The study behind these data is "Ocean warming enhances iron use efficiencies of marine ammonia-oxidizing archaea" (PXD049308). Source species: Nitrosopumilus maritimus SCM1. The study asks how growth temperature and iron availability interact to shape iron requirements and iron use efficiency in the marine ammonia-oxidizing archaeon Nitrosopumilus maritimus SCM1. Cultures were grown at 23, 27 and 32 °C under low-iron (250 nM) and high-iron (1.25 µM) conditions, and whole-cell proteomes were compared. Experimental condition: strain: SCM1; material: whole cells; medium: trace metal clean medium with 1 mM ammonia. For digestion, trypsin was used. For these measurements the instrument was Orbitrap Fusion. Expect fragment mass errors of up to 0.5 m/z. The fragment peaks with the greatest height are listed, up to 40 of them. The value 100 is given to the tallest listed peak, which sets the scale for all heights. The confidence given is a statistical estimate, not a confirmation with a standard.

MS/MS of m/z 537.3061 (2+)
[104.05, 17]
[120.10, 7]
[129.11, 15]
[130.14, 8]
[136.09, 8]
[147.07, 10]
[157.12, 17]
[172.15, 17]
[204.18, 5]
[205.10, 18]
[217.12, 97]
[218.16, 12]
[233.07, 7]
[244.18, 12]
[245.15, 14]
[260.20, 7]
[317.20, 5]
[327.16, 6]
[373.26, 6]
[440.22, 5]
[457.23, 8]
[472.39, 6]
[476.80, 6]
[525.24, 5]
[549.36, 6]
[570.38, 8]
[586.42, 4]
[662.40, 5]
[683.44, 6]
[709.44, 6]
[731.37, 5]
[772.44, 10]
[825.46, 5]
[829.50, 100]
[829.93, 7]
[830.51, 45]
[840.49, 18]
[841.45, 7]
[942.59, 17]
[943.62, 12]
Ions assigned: y8 at 829.50; a2 at 217.12; y9 at 942.59; y1-18 at 129.11; b2 at 245.15; y9 isotope at 943.62; y1 at 147.07; y7 at 772.44; y2 at 260.20; y3 at 373.26; b7-18 at 683.44; y4 at 472.39; y5 at 586.42
Proposed peptide: MLGGENVLIK (confidence 99%)
Modifications: none; Monoisotopic mass: 1072.5951 Da; Precursor error: +2.4 ppm; Share of listed intensity explained: 53%; Bond coverage: 8 of 9; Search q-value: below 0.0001; Observed mass: 1072.598 Da